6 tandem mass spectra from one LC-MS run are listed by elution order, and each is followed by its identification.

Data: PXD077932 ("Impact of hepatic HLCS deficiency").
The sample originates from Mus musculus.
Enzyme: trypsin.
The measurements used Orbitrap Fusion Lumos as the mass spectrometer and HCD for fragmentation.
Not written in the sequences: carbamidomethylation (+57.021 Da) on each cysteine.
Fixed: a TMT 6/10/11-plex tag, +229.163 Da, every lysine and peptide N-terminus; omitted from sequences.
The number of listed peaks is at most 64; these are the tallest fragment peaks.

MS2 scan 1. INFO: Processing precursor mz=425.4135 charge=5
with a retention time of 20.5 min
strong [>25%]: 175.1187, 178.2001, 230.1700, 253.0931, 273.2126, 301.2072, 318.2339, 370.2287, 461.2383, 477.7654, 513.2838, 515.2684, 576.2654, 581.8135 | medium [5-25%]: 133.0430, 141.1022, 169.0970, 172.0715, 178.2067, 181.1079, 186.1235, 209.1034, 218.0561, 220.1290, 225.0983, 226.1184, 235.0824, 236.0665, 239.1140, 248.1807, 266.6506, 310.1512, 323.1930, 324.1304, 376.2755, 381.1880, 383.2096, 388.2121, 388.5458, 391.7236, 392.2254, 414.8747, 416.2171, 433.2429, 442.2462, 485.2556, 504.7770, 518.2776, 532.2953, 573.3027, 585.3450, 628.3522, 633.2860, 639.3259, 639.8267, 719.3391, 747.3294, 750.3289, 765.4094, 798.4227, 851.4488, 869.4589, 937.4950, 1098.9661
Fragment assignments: 133.0430 [immonium C(cam)], 172.0715 [int GN], 175.1187 [y1], 181.1079 [int HA-28], 209.1034 [int HA], 225.0983 [int DH-28], 230.1700 [intact tag], 239.1140 [int TH], 253.0931 [int DH], 266.6506 [y4(2+)], 273.2126 [a1], 301.2072 [b1], 310.1512 [int ATH], 323.1930 [y5(2+)], 324.1304 [int DHA], 381.1880 [int HAAT], 383.2096 [y6-17(2+)], 388.2121 [y10(3+)], 391.7236 [y6(2+)], 433.2429 [a2], 442.2462 [y7(2+)], 461.2383 [b2], 477.7654 [y8(2+)], 513.2838 [y9(2+)], 515.2684 [y4-17], 532.2953 [y4], 573.3027 [y10-17(2+)], 576.2654 [b3], 581.8135 [y10(2+)], 628.3522 [y5-17], 633.2860 [b4], 639.3259 [y11(2+)], 639.8267 [y11(2+) isotope], 719.3391 [a5], 747.3294 [b5], 765.4094 [y6-17], 937.4950 [y8-17]
Match: ACDGNVDHAATHISNRR
Probability correct: 0.99
Runners-up: none close
Modified residues: only the fixed ones
Molecular formula: C82[13C]4H140N31[15N]O29S
Theoretical neutral mass: 2122.0289 Da
Precursor mass error: +1.0 ppm
Bonds covered: 14 of 16
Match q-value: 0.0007

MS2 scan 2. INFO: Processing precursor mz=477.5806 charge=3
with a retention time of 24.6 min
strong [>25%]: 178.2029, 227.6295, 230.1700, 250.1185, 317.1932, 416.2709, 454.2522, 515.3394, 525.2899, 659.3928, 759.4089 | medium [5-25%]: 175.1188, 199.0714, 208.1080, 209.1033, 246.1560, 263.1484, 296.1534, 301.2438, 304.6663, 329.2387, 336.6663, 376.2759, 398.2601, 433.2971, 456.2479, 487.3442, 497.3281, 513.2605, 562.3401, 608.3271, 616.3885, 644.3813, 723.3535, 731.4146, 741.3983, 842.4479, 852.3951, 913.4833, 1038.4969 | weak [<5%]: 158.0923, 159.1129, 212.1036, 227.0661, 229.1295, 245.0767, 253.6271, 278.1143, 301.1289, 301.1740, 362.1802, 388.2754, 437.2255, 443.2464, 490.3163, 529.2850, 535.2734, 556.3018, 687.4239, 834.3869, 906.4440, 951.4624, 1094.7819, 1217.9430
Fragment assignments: 158.0923 [y1-17], 175.1188 [y1], 209.1033 [int AH], 227.0661 [int ED-18], 227.6295 [y4(2+)], 229.1295 [y2-17], 230.1700 [intact tag], 245.0767 [int ED], 246.1560 [y2], 263.1484 [y5(2+)], 301.2438 [a1], 304.6663 [y6-64(2+)], 317.1932 [y3], 329.2387 [b1], 336.6663 [y6(2+)], 388.2754 [a2], 398.2601 [b2-18], 416.2709 [b2], 437.2255 [y4-17], 454.2522 [y4], 456.2479 [parent-64(3+)], 487.3442 [a3], 497.3281 [b3-18], 515.3394 [b3], 525.2899 [y5], 608.3271 [y6-64], 616.3885 [a4], 644.3813 [b4], 723.3535 [y7-64], 731.4146 [a5], 741.3983 [b5-18], 759.4089 [b5], 842.4479 [b6-64], 852.3951 [y8-64], 906.4440 [b6], 913.4833 [b7-64], 951.4624 [y9-64], 1038.4969 [y10-64]
Match: VSVEDM(ox)AHAAR
Probability correct: 0.99
Runners-up: none close
Modified residues: oxidation on M6
Molecular formula: C56[13C]4H100N17[15N]O20S
Theoretical neutral mass: 1429.7187 Da
Precursor mass error: +0.9 ppm
Bonds covered: 10 of 10
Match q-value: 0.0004

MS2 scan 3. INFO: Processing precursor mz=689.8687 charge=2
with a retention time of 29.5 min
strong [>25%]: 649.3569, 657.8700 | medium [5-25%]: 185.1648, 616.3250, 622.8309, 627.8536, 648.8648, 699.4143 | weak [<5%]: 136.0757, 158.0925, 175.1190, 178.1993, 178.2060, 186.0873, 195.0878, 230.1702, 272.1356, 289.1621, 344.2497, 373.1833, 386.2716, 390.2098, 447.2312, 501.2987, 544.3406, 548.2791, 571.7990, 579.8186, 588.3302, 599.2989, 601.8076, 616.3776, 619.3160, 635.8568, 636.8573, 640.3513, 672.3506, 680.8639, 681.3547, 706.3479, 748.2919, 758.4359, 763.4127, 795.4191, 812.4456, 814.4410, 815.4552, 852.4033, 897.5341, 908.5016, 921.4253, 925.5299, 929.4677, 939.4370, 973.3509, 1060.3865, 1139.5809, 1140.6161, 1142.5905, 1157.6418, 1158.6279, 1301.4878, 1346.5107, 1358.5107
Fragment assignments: 158.0925 [y1-17], 175.1190 [y1], 230.1702 [intact tag], 272.1356 [y3-17], 289.1621 [y3], 373.1833 [y4-17], 386.2716 [b1], 390.2098 [y4], 501.2987 [b2], 588.3302 [a3], 599.2989 [b3-17], 616.3250 [b3], 616.3776 [y6], 657.8700 [parent-64(2+)], 680.8639 [parent-18(2+)], 681.3547 [parent-17(2+)], 699.4143 [y7-64], 763.4127 [y7], 812.4456 [b5-64], 814.4410 [y8-64], 925.5299 [b6-64], 929.4677 [y9-64], 1140.6161 [b9-64]
Match: RDDM(ox)LITGGR
Probability correct: 0.90
Runners-up: none close
Modified residues: oxidation on M4
Molecular formula: C53[13C]4H100N17[15N]O19S
Theoretical neutral mass: 1377.7237 Da
Precursor mass error: -0.6 ppm
Bonds covered: 7 of 9
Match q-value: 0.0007

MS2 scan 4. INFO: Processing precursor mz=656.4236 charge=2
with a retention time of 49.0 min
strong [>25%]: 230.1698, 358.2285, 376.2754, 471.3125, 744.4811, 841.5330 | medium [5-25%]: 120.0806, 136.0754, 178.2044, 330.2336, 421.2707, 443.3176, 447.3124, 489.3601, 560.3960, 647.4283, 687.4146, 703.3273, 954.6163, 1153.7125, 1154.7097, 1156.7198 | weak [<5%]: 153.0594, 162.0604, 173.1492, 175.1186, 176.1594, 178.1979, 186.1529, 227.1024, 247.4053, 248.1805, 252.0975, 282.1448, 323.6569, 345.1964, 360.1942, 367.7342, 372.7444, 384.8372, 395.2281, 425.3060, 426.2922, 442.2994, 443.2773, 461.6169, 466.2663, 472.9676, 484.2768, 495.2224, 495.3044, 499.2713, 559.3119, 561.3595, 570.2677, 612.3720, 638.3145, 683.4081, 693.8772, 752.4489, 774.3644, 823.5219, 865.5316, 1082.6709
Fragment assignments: 230.1698 [intact tag], 282.1448 [int PPS], 330.2336 [a1], 358.2285 [b1], 372.7444 [y5(2+)], 376.2754 [y1], 395.2281 [int LPPS], 421.2707 [y6(2+)], 443.3176 [a2], 447.3124 [y2], 466.2663 [int PPSIA], 471.3125 [b2], 560.3960 [y3], 647.4283 [y4], 744.4811 [y5], 752.4489 [b5], 823.5219 [y6-18], 841.5330 [y6], 865.5316 [b6], 954.6163 [y7]
Match: QLPPSIAK
Probability correct: 0.99
Runners-up: none close
Modified residues: only the fixed ones
Molecular formula: C55[13C]8H108N12[15N]2O15
Theoretical neutral mass: 1310.8328 Da
Precursor mass error: -0.1 ppm
Bonds covered: 7 of 7
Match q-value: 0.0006

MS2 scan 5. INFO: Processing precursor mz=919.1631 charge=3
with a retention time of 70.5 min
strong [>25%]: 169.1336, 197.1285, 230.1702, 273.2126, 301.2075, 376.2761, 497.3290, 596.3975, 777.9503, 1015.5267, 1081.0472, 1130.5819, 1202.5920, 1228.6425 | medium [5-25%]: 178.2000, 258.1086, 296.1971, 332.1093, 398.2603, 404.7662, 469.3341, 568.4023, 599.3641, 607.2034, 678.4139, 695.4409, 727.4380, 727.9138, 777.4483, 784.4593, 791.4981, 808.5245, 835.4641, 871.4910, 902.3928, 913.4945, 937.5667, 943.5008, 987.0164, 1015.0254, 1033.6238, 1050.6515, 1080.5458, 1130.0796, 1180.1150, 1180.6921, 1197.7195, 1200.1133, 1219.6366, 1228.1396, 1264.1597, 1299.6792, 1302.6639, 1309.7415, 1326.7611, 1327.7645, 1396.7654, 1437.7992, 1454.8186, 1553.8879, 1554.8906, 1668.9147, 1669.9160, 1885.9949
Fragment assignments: 169.1336 [int PV-28], 197.1285 [int PV], 230.1702 [intact tag], 258.1086 [int QE], 273.2126 [a1], 296.1971 [int PVV], 301.2075 [b1], 332.1093 [int SED], 376.2761 [y1], 398.2603 [b2], 404.7662 [y4(2+)], 469.3341 [a3], 497.3290 [b3], 568.4023 [a4], 596.3975 [b4], 599.3641 [y7(2+)], 678.4139 [y3-17], 695.4409 [y3], 727.4380 [b5], 727.9138 [y9(2+)], 777.4483 [y10(2+)], 777.9503 [y10(2+) isotope], 784.4593 [b6], 791.4981 [y4-17], 808.5245 [y4], 871.4910 [b7], 913.4945 [parent-17(3+)], 937.5667 [y5], 1015.0254 [y15(2+)], 1015.5267 [y15(2+) isotope], 1033.6238 [y6-17], 1050.6515 [y6], 1080.5458 [y16(2+)], 1130.0796 [y17(2+)], 1180.6921 [y7-17], 1197.7195 [y7], 1202.5920 [b10], 1219.6366 [y19-17(2+)], 1228.1396 [y19(2+)], 1309.7415 [y8-17], 1326.7611 [y8], 1327.7645 [y8 isotope], 1437.7992 [y9-17], 1454.8186 [y9], 1553.8879 [y10], 1554.8906 [y10 isotope], 1668.9147 [y11], 1669.9160 [y11 isotope]
Match: APVVMGSSEDVQEFLEIYRK
Probability correct: 0.99
Runners-up: none close
Modified residues: only the fixed ones
Molecular formula: C118[13C]8H201N27[15N]2O37S
Theoretical neutral mass: 2754.4668 Da
Precursor mass error: +0.2 ppm
Bonds covered: 17 of 19
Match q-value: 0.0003

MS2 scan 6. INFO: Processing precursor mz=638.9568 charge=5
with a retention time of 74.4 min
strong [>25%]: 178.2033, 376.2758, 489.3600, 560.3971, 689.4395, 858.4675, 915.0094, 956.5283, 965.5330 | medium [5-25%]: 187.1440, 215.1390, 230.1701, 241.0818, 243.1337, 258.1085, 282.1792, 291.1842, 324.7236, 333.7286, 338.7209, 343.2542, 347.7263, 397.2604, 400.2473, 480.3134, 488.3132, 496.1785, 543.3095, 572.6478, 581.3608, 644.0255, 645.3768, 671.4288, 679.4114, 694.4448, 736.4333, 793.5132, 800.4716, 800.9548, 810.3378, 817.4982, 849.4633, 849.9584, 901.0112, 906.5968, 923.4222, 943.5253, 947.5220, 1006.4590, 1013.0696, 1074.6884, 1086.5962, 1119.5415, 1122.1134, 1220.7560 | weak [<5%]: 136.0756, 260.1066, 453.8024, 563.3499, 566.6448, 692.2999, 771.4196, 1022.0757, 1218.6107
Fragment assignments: 187.1440 [int TI-28], 215.1390 [int TI], 230.1701 [intact tag], 243.1337 [int LE], 258.1085 [int QE], 260.1066 [int MQ], 282.1792 [b3-18(2+)], 291.1842 [b3(2+)], 338.7209 [b4-18(2+)], 343.2542 [b1], 347.7263 [b4(2+)], 376.2758 [y1], 397.2604 [b5(2+)], 400.2473 [y5-18(2+)], 453.8024 [b6(2+)], 480.3134 [b2], 488.3132 [b7-18(2+)], 489.3600 [y2], 496.1785 [int HNED], 560.3971 [y3], 563.3499 [b3-18], 572.6478 [b13(3+)], 581.3608 [b3], 644.0255 [b15(3+)], 671.4288 [y4-18], 679.4114 [b10(2+)], 689.4395 [y4], 694.4448 [b4], 736.4333 [b11(2+)], 793.5132 [b5], 800.4716 [y5-17], 800.9548 [b12(2+)], 817.4982 [y5], 849.4633 [b13-18(2+)], 849.9584 [b13-17(2+)], 858.4675 [b13(2+)], 906.5968 [b6], 915.0094 [b14(2+)], 956.5283 [b15-18(2+)], 965.5330 [b15(2+)], 1013.0696 [b16-18(2+)], 1022.0757 [b16(2+)], 1074.6884 [b8-18], 1086.5962 [b17(2+)], 1122.1134 [b18(2+)], 1220.7560 [b9]
Match: IHTIVISVQHNEDITLEAMQEALK
Probability correct: 0.99
Runners-up: none close
Modified residues: only the fixed ones
Molecular formula: C135[13C]8H238N34[15N]2O43S
Theoretical neutral mass: 3189.7473 Da
Precursor mass error: +0.1 ppm
Bonds covered: 21 of 23
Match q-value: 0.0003